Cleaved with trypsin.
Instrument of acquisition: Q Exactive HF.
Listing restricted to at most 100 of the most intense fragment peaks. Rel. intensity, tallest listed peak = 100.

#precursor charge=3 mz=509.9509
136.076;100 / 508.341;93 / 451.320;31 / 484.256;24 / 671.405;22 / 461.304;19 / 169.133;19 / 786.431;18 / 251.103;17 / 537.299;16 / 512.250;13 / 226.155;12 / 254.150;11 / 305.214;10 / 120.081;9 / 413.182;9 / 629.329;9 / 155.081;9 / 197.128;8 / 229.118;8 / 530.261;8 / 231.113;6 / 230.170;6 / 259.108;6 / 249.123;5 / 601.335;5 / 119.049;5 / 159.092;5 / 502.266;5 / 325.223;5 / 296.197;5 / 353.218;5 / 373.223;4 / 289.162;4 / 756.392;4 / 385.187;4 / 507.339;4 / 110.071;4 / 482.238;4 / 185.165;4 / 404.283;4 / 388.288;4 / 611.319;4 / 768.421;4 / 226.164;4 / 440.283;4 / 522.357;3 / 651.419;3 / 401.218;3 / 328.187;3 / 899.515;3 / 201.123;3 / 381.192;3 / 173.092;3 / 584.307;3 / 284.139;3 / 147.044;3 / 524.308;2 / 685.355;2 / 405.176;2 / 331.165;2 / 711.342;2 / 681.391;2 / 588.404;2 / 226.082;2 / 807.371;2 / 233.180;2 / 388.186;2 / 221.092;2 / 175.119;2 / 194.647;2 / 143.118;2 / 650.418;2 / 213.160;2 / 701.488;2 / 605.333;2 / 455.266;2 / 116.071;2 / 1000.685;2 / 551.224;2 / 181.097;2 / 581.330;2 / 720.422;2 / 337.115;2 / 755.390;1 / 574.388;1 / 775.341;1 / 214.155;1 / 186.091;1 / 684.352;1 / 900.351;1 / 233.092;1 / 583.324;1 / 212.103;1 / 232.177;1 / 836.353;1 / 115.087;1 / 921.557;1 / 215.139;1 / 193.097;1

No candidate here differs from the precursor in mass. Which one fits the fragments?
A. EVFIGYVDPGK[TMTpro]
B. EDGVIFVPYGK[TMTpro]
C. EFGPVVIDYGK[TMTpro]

C. Count of matched b and y ions: 5 for A, 4 for B and 8 for C.

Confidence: secure
Peak assignments: 136.076: Y immonium, 508.341: y2+, 451.320: y1+, 671.405: y3+, 169.133: PV-CO internal, 786.431: y4+, 512.250: b5-H2O+, 254.150: GPV internal, 305.214: tag ion, 120.081: F immonium, 413.182: b4-H2O+, 629.329: b6+, 155.081: GP internal, 197.128: PV internal, 229.118: ID internal, 530.261: b5+, 259.108: b2-H2O+, 249.123: a2+, 601.335: a6+, 502.266: a5+, 296.197: PVV internal, 353.218: GPVV internal, 185.165: VI-CO internal, 611.319: b6-H2O+, 768.421: y4-H2O+, 226.164: y1++, 401.218: FGPV internal, 328.187: VID internal, 899.515: y5+, 201.123: ID-CO internal, 524.308: PVVID internal, 221.092: YG internal, 213.160: VI internal, 193.097: YG-CO internal